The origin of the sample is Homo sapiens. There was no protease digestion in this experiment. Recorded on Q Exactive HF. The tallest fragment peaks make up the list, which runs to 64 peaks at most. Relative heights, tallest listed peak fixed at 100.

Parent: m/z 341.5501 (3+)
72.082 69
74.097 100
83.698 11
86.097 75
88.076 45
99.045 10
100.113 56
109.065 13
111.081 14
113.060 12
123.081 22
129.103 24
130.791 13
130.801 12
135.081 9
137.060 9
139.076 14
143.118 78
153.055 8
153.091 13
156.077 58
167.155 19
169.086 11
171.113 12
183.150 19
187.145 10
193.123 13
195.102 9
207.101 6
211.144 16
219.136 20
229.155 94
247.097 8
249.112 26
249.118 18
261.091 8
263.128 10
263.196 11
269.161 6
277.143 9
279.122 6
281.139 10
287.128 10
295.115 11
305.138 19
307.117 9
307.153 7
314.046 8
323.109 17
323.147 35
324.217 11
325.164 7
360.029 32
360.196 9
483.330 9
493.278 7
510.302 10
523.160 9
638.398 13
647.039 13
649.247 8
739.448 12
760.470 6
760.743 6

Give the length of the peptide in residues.
It has 9 residues.

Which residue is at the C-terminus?
Residue: histidine (H).

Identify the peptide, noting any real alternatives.
AVLTKQLLH
How sure: 0.99
Other candidates: n/a

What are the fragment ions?
72.082 = imm. V, 86.097 = imm. L/I, 143.118 = a2, 156.077 = y1, 171.113 = b2, 269.161 = y2, 483.330 = internal-KQLL, 493.278 = y4-NH3, 510.302 = y4, 638.398 = y5, 739.448 = y6

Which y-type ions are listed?
y1, y2, y4, y5 and y6.